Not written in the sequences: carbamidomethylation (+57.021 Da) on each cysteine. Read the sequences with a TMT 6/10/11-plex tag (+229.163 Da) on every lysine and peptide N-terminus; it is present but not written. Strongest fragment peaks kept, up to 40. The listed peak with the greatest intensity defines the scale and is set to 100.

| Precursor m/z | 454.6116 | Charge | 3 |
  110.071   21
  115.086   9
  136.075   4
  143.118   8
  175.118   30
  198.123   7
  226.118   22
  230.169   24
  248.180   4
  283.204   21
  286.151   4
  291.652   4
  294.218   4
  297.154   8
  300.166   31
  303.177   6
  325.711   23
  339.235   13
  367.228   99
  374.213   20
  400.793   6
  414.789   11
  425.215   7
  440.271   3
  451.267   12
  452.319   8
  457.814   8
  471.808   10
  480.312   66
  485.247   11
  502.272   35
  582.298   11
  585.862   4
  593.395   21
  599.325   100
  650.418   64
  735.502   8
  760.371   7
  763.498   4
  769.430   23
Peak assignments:
599.33 → y5
367.23 → b1
480.31 → b2
650.42 → b4
502.27 → y4
300.17 → y5(2+)
175.12 → y1
230.17 → cleaved tag
769.43 → y7
325.71 → b4(2+)
226.12 → internal PQ
593.40 → b3
110.07 → immonium H
374.21 → y3
339.24 → a1
582.30 → y5-NH3
485.25 → y4-NH3
452.32 → a2
735.50 → a5
297.15 → internal PQA
198.12 → internal PQ-CO
425.22 → internal PQAQ
303.18 → y2
763.50 → b5
286.15 → y2-NH3
291.65 → y5-NH3(2+)
Suggested sequence: HLIGLPQAQR
Estimated confidence: 99%
Not ruled out: none close
Mods: only the fixed ones; Explained intensity: 86%; Bonds covered: 9 of 9; Order not fixed by the main ion series: none

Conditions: organism=Qipengyuania flava. Conditions of this sample: strain: 21-3; genome: CP032228; material: cells; genotype: wild type; medium: 2216E marine broth in artificial seawater. Enzyme used for proteolysis: trypsin. Instrument used: Q Exactive Plus. Fragmentation used: HCD.